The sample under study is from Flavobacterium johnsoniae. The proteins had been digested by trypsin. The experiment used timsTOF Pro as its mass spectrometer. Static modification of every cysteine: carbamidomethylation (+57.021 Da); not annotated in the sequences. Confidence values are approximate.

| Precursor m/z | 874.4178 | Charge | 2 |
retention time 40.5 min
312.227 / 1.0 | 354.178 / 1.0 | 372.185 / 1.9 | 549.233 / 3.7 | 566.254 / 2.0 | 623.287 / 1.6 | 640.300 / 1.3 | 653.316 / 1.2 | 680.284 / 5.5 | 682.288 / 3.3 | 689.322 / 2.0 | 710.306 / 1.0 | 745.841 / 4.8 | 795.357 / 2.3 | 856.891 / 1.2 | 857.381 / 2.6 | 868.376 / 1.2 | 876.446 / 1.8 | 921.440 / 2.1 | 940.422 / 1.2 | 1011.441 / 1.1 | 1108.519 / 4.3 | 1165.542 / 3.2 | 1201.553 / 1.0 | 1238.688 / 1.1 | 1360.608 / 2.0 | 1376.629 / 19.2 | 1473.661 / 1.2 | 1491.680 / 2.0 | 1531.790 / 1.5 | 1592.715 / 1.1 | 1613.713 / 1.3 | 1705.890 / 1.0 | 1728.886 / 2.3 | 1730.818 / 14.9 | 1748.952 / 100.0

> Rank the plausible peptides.
GVTNPNGPAFLMYEHT, confident

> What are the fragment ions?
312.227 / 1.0 ? | 354.178 / 1.0 b4-H2O | 372.185 / 1.9 b4 | 549.233 / 3.7 y4 | 566.254 / 2.0 b6-NH3 | 623.287 / 1.6 b7-NH3 | 640.300 / 1.3 b7 | 653.316 / 1.2 ? | 680.284 / 5.5 y5 | 682.288 / 3.3 ? | 689.322 / 2.0 ? | 710.306 / 1.0 ? | 745.841 / 4.8 y13 2+ | 795.357 / 2.3 ? | 856.891 / 1.2 ? | 857.381 / 2.6 ? | 868.376 / 1.2 ? | 876.446 / 1.8 ? | 921.440 / 2.1 ? | 940.422 / 1.2 y7 | 1011.441 / 1.1 y8 | 1108.519 / 4.3 y9 | 1165.542 / 3.2 y10 | 1201.553 / 1.0 ? | 1238.688 / 1.1 ? | 1360.608 / 2.0 ? | 1376.629 / 19.2 y12 | 1473.661 / 1.2 b14-H2O | 1491.680 / 2.0 b14 | 1531.790 / 1.5 ? | 1592.715 / 1.1 ? | 1613.713 / 1.3 ? | 1705.890 / 1.0 ? | 1728.886 / 2.3 ? | 1730.818 / 14.9 ? | 1748.952 / 100.0 ?

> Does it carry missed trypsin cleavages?
The peptide contains none.

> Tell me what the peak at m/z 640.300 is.
m/z 640.300: b7, the first 7 residues (GVTNPNG), charge 1+.

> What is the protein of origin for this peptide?
Outermembrane protein (SAMN05444388_10461, A0A1M5M656), residues 162 to 177.

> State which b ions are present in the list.
b4, b7 and b14.